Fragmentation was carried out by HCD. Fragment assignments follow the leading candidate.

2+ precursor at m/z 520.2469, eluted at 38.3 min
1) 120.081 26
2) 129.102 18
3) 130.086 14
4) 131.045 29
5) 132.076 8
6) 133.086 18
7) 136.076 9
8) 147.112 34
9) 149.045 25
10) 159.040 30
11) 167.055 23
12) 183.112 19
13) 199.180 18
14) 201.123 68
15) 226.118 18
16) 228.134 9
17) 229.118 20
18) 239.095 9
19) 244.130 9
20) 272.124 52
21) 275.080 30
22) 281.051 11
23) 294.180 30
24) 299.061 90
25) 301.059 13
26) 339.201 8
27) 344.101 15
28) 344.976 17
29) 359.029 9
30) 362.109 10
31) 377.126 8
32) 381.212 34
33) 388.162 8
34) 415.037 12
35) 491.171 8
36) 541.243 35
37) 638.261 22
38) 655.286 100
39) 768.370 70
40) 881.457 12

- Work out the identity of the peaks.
  y5 (655.286); y6 (768.370); b2 (272.124); y4 (541.243); y3 (381.212); y1 (147.112); b1 (159.040); internal NC(+57.02) (275.080); y2 (294.180); a1 (131.045); imm F (120.081); y5-NH3 (638.261); y1-H2O (129.102); internal NC(+57.02)S-H2O (344.101); y1-NH3 (130.086); y7 (881.457); internal NC(+57.02)S (362.109); a2 (244.130); internal LN (228.134); internal LNC(+57.02) (388.162)

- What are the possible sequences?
  (+43.01)-DLLNC(+57.02)SFK (near certain)

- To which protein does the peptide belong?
  Nicotinamide phosphoribosyltransferase (NAMPT, P43490), residues 393 to 400.

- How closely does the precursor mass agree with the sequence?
  We calculate m/z 520.2475, so the error is -1.1 ppm.

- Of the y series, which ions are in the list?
  y1, y2, y3, y4, y5, y6 and y7.